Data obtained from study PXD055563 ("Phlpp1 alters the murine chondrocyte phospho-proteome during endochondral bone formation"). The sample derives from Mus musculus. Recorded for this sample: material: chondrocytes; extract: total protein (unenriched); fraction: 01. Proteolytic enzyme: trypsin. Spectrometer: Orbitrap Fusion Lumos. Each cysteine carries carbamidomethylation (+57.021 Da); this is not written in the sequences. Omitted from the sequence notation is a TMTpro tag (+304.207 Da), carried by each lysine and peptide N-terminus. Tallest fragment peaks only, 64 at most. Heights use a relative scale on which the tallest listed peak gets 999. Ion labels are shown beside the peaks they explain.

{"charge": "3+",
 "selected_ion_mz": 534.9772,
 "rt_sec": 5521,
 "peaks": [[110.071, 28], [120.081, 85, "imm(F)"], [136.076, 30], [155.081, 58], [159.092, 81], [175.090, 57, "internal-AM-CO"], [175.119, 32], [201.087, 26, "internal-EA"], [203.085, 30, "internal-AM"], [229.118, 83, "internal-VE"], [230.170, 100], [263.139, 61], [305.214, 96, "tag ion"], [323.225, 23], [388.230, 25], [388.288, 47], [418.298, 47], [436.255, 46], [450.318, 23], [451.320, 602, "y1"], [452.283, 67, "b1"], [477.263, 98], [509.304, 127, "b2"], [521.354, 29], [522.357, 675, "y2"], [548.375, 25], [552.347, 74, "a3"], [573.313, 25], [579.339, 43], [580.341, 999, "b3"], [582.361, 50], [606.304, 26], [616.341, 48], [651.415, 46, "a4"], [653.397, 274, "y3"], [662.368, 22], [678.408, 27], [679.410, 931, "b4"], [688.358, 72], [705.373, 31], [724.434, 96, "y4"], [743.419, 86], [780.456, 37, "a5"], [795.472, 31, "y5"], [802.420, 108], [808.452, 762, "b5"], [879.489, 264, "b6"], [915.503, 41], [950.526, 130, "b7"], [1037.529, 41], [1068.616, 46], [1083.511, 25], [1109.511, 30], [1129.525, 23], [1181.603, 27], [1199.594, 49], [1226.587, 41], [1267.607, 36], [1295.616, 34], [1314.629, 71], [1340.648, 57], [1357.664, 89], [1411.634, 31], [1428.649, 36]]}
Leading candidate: FGAVEAAMAK
P(correct): 99%
PTMs: only the fixed ones | Monoisotopic mass: 1601.9096 Da | Bonds covered: 9 of 9 | Precursor neutral mass: 1601.910 Da